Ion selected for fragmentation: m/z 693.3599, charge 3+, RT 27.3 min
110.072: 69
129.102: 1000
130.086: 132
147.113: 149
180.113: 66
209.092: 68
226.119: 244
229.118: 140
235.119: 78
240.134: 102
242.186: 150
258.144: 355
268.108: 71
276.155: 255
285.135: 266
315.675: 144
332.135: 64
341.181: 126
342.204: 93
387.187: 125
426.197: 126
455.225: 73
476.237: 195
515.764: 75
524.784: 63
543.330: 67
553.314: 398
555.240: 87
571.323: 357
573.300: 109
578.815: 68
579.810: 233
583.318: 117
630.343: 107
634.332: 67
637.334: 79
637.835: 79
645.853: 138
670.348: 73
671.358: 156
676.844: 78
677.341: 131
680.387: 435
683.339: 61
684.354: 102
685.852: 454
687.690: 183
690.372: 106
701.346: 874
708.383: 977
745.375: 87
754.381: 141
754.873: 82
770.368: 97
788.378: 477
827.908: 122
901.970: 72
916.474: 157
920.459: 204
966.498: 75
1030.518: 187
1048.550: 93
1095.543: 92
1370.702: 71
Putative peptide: (pyro)-QALKFHPDKNKSPQAEEK
Conf.: very high, 99%
Lower-ranked matches: nothing close
Modifications: cyclisation to pyroglutamate on the N-terminus
Formula: C92H144N26O29
Mass error: -0.7 ppm
Share of listed intensity explained: 87%
Protein match: DnaJ homolog subfamily B member 4 (DNAJB4, Q9UDY4)
Residues: 27-44
Taxon: Homo sapiens
Measured neutral mass: 2077.058 Da
Residues the ladder does not order: Q1-K4, P7-D8, P13-Q14, A15-E16
Interpreted peaks: 110.072 (immonium H), 129.102 (y1-H2O), 130.086 (y1-NH3), 147.113 (y1), 226.119 (internal PQ), 235.119 (internal HP), 242.186 (internal LK), 258.144 (y2-H2O), 276.155 (y2), 285.135 (internal FH), 341.181 (internal PDK), 387.187 (y3-H2O), 426.197 (internal PQAE), 455.225 (internal PDKN), 476.237 (y4), 515.764 (y9++), 524.784 (b9++), 543.330 (a5), 553.314 (b5-H2O), 555.240 (internal PQAEE), 571.323 (b5), 573.300 (b10-NH3++), 579.810 (y10++), 583.318 (internal PDKNK), 645.853 (b11++), 670.348 (internal PDKNKS), 676.844 (y12-H2O++), 677.341 (y12-NH3++), 680.387 (a6), 683.339 (y6-H2O), 685.852 (y12++), 687.690 (precursor-NH3+++), 690.372 (b6-H2O), 701.346 (y6), 708.383 (b6), 745.375 (y13-H2O++), 754.381 (y13++), 770.368 (y7-H2O), 788.378 (y7), 827.908 (y14++), 901.970 (b16++), 916.474 (y8), 920.459 (b8), 966.498 (b17++), 1030.518 (y9), 1048.550 (b9), 1370.702 (y12)

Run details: The sample derives from Homo sapiens. Digestion: trypsin. Fragmentation was carried out by HCD.